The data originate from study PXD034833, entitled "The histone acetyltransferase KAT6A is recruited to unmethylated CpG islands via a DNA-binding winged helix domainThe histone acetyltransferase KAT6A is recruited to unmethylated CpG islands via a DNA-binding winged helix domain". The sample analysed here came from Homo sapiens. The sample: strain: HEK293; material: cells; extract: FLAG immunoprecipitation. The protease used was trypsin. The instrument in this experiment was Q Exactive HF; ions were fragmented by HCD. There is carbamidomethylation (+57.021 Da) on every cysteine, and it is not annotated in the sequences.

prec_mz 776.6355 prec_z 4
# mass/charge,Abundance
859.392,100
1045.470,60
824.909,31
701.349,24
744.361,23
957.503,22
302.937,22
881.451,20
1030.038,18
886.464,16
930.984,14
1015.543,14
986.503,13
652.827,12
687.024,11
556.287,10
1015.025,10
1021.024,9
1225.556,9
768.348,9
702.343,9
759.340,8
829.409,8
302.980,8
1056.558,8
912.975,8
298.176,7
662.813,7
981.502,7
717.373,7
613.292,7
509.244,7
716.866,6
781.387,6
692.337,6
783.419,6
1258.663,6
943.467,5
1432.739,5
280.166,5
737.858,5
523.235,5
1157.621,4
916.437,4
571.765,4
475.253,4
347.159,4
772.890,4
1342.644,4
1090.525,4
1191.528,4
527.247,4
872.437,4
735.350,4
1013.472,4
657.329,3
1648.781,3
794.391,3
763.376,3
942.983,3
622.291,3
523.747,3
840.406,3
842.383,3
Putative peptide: RVGAGDTSDWPTVLSESSTTVAGKPEKGN[+0.9840]GV
How sure: 0.95
Formula: C131H211N37O50; Intensity explained: 73%; Backbone bonds with an ion: 19 of 30; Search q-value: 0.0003; From protein: Spindlin interactor and repressor of chromatin-binding protein (SPINDOC, Q9BUA3); Protein positions: 351-381; Species: Homo sapiens; Neutral mass: 3102.513 Da; Residues whose order the peaks leave open: R1-D6, G23-K24, P25-E26, G28-V31
Annotated peaks:
* 859.39 = b9
* 1045.47 = b10
* 824.91 = y17²⁺
* 701.35 = y7
* 744.36 = b8
* 957.50 = y10
* 881.45 = y18²⁺
* 1030.04 = y21²⁺
* 886.46 = y9
* 930.98 = y19²⁺
* 687.02 = y21³⁺
* 556.29 = b6
* 1021.02 = y21-H2O²⁺
* 1225.56 = b12-H2O
* 1056.56 = y11
* 298.18 = PTV internal
* 662.81 = b13-H2O²⁺
* 981.50 = y20²⁺
* 717.37 = y15²⁺ isotope
* 613.29 = b12-H2O²⁺
* 716.87 = y15²⁺
* 781.39 = y16²⁺
* 1258.66 = y13
* 1432.74 = y15
* 280.17 = PTV-H2O internal
* 523.24 = b10²⁺
* 1157.62 = y12
* 571.77 = b11²⁺
* 475.25 = y5
* 347.16 = y4
* 772.89 = y16-NH3²⁺
* 1342.64 = b13
* 527.25 = PEKGN[+0.9840] internal
* 872.44 = y18-H2O²⁺
* 657.33 = b7
* 1648.78 = y17
* 763.38 = b15-NH3²⁺
* 622.29 = b12²⁺